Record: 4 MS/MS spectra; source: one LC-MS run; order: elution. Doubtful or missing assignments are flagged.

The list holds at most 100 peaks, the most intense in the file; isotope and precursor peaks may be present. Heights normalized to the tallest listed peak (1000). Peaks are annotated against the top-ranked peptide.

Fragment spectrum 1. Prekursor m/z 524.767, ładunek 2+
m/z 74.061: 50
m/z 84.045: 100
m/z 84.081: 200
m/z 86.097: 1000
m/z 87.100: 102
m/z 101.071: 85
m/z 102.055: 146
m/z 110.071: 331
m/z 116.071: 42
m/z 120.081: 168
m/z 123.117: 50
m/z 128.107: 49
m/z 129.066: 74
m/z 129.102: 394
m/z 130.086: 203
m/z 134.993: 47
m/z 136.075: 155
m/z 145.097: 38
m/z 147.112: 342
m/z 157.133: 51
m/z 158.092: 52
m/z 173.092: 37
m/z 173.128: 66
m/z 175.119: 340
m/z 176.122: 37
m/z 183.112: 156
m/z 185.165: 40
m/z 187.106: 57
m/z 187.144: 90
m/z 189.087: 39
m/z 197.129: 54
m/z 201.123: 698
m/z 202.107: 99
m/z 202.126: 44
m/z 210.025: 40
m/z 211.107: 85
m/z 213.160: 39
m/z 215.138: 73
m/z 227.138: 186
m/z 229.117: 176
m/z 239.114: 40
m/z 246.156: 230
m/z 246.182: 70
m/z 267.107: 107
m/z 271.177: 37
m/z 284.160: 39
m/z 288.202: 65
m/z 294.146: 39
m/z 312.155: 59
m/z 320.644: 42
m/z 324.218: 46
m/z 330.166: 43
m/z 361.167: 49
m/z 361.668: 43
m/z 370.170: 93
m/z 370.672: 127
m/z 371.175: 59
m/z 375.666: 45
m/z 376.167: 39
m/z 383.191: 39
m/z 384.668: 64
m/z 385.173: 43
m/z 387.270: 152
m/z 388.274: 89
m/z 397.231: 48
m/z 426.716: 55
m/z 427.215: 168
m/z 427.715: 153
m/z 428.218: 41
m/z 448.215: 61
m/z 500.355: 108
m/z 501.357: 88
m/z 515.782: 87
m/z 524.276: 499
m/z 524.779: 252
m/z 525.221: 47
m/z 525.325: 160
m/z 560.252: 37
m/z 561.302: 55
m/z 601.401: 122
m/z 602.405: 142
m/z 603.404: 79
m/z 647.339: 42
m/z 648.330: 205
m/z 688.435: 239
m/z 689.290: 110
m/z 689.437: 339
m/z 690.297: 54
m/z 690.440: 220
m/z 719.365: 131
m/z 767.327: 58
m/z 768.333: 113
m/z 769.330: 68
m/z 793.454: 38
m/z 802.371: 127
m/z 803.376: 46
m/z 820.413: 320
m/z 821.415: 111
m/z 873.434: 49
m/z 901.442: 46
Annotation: [(74.061, "imm(T)"), (86.097, "imm(L/I)"), (87.100, "imm(L/I) iso1"), (102.055, "a1"), (158.092, "y1-NH3"), (175.119, "y1"), (176.122, "y1 iso1"), (201.123, "a2"), (202.126, "a2 iso1"), (211.107, "b2-H2O"), (229.117, "b2"), (246.156, "y2"), (312.155, "b3-H2O"), (330.166, "b3"), (383.191, "b4-H2O"), (448.215, "y4"), (561.302, "y5"), (648.330, "y6"), (719.365, "y7"), (820.413, "y8"), (821.415, "y8 iso1")]
Top candidate: [Acetyl]-SVTASLSDAR, probability 85% / something else, probability 15%
Protein match: Protein transport protein Sec24A (Sec24a, Q3U2P1) | Protein positions: 852-861 | Residues whose order the peaks leave open: S1-V2, S7-D8

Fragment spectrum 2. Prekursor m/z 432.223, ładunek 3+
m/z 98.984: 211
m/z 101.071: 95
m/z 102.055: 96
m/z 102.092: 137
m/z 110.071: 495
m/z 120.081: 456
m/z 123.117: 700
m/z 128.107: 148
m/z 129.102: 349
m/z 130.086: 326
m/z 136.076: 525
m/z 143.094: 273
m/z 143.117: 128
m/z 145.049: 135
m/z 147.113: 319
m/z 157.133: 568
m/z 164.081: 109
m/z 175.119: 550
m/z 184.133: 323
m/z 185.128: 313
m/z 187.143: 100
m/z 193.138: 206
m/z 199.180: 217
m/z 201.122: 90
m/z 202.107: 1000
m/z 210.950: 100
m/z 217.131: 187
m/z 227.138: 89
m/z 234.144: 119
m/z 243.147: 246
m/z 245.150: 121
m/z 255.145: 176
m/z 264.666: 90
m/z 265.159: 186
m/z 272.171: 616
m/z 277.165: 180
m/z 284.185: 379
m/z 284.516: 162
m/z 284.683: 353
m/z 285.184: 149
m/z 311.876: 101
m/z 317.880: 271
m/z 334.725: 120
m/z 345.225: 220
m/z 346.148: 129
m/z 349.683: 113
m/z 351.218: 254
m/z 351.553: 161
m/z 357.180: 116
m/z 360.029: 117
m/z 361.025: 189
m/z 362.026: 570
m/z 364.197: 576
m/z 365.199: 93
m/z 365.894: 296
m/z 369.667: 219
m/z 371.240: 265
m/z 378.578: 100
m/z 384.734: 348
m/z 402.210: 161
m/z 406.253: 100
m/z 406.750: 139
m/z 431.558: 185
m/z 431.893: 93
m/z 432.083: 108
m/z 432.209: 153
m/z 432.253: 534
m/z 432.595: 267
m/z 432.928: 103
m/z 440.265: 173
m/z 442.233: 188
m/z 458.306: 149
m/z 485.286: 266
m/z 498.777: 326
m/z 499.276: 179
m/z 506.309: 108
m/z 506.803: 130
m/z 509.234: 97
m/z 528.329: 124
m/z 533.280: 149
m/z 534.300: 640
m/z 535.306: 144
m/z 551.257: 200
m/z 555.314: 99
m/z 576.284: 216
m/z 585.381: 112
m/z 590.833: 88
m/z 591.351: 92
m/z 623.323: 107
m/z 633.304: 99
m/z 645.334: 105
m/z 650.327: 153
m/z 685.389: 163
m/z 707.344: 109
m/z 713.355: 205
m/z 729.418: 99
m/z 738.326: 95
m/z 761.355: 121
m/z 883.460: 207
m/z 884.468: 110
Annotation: [(101.071, "imm(Q)"), (110.071, "imm(H)"), (136.076, "imm(Y)"), (164.081, "b1"), (175.119, "y1"), (255.145, "y2-NH3"), (272.171, "y2"), (277.165, "b2"), (364.197, "b3"), (365.199, "b3 iso1"), (371.240, "y3"), (534.300, "y4"), (535.306, "y4 iso1"), (633.304, "b6"), (645.334, "y5-NH3"), (761.355, "b7")]
Top candidate: [Delta:H(2)C(2)]-HLSPDGQYVPR, probability 80% / something else, probability 20%

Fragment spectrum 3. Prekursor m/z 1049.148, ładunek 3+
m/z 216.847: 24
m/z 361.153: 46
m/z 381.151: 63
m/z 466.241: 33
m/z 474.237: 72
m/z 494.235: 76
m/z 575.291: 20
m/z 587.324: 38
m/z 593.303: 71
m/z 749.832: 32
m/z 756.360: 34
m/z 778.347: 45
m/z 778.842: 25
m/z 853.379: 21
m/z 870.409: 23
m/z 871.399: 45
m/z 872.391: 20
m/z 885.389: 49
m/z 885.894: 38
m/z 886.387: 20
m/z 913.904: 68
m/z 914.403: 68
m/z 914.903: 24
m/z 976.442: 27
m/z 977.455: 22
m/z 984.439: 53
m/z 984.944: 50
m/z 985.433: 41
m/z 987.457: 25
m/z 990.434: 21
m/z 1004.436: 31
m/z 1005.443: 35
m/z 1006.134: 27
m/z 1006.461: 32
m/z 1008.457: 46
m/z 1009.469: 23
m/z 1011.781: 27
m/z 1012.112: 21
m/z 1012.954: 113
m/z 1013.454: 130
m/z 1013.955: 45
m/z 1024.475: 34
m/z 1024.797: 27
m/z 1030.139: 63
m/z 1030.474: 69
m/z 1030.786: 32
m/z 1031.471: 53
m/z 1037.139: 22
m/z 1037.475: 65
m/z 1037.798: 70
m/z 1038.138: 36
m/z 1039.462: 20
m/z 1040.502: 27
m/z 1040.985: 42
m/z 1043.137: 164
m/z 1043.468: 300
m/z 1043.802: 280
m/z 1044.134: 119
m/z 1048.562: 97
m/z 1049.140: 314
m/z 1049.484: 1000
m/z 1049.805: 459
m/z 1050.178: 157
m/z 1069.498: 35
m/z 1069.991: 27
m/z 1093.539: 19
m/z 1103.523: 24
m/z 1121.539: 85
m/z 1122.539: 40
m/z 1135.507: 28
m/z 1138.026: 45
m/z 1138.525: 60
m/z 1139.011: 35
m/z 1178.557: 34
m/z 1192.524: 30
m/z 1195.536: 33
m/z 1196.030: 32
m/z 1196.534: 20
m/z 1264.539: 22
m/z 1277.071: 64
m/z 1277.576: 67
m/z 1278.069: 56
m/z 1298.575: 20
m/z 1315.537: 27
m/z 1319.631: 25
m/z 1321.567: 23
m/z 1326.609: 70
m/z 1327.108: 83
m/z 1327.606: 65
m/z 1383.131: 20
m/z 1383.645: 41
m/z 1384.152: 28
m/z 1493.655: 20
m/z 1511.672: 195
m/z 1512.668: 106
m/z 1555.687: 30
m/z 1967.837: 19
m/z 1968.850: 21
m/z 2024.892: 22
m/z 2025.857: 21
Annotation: [(381.151, "b4"), (466.241, "a5"), (494.235, "b5"), (575.291, "b6-H2O"), (593.303, "b6"), (756.360, "b7"), (778.347, "y12++"), (778.842, "y12++ iso1"), (853.379, "b8-H2O"), (871.399, "b8"), (913.904, "y15++"), (914.403, "y15++ iso1"), (914.903, "y15++ iso2"), (976.442, "y7"), (990.434, "b9-H2O"), (1004.436, "y17-NH3++"), (1006.134, "y26+++"), (1006.461, "y26+++ iso1"), (1008.457, "b9"), (1012.954, "y17++"), (1013.454, "y17++ iso1"), (1013.955, "y17++ iso2"), (1043.137, "precursor-H2O+++"), (1043.468, "precursor-H2O+++ iso1"), (1043.802, "precursor-H2O+++ iso2"), (1044.134, "precursor-H2O+++ iso3"), (1049.140, "precursor+++"), (1069.498, "y18++"), (1069.991, "y18++ iso1"), (1093.539, "a10"), (1103.523, "b10-H2O"), (1121.539, "b10"), (1122.539, "b10 iso1"), (1138.026, "y19++"), (1138.525, "y19++ iso1"), (1192.524, "y9"), (1195.536, "y20++"), (1196.030, "y20++ iso1"), (1196.534, "y20++ iso2"), (1277.071, "y21++"), (1277.576, "y21++ iso1"), (1278.069, "y21++ iso2"), (1319.631, "b12"), (1321.567, "y10"), (1326.609, "y22++"), (1327.108, "y22++ iso1"), (1327.606, "y22++ iso2"), (1383.131, "y23++"), (1383.645, "y23++ iso1"), (1384.152, "y23++ iso2"), (1555.687, "y12"), (2024.892, "y17")]
Top candidate: EGGHIVYDHLPTPSSPHESENE[Carbamidomethyl]EC[Carbamidomethyl]VRI, probability 25% / EGGHIVYDHLPTPSSPHESENEE[Carbamidomethyl]C[Carbamidomethyl]VRI, probability 25% / EGGHIVYDHLPTPSSPHESE[Carbamidomethyl]NEEC[Carbamidomethyl]VRI, probability 20% / something else, probability 30%
The fragments leave the site open.

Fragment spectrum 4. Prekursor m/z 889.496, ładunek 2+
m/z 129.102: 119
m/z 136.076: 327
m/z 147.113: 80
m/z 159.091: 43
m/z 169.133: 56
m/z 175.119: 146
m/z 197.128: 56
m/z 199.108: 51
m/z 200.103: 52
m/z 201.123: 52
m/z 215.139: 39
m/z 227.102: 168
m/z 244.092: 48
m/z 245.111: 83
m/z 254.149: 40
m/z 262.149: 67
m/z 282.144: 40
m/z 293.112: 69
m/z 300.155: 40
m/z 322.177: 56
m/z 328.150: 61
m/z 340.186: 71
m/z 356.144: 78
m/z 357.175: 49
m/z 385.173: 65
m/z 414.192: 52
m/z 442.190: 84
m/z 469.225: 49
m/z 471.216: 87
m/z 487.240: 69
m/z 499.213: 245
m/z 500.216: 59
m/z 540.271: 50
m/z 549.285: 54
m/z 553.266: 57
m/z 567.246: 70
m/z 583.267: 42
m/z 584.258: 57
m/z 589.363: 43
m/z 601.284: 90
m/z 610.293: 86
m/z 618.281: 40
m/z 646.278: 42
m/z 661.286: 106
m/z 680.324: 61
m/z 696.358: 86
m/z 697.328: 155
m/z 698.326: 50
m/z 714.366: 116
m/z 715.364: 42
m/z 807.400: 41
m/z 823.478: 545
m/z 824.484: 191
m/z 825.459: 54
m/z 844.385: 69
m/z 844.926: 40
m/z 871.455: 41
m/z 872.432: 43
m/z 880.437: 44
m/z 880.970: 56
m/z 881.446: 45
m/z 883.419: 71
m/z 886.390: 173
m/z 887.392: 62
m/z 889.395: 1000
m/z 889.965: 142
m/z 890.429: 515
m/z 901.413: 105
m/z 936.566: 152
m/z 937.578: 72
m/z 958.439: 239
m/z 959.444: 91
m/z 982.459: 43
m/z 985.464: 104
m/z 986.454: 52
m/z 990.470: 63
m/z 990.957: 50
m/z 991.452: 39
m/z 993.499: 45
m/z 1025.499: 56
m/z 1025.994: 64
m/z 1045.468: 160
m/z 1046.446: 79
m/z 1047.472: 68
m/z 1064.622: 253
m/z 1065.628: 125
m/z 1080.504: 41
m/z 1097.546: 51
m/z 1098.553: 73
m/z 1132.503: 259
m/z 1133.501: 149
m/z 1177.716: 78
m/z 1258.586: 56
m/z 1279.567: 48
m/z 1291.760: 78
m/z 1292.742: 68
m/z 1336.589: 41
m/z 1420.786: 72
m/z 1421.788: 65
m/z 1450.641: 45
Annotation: [(175.119, "y1"), (227.102, "b2-H2O"), (245.111, "b2"), (262.149, "y2"), (340.186, "b3-H2O"), (357.175, "IEN internal"), (469.225, "b4-H2O"), (487.240, "b4"), (583.267, "b5-H2O"), (584.258, "b5-NH3"), (589.363, "y5"), (601.284, "b5"), (696.358, "b6-H2O"), (697.328, "b6-NH3"), (698.326, "b6-NH3 iso1"), (714.366, "b6"), (715.364, "b6 iso1"), (823.478, "y7"), (824.484, "y7 iso1"), (880.970, "precursor-NH3++"), (936.566, "y8"), (937.578, "y8 iso1"), (1064.622, "y9"), (1065.628, "y9 iso1"), (1177.716, "y10"), (1291.760, "y11"), (1420.786, "y12"), (1421.788, "y12 iso1")]
Top candidate: [Acetyl]-TTIENIQLPHTLLSR, probability 80% / something else, probability 20%

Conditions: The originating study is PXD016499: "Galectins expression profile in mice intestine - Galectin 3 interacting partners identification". Source organism: Mus musculus. Conditions of this sample: strain: C57BL/6; material: jejunum enterocytes. Protein cleavage by trypsin. Dissociation method: HCD.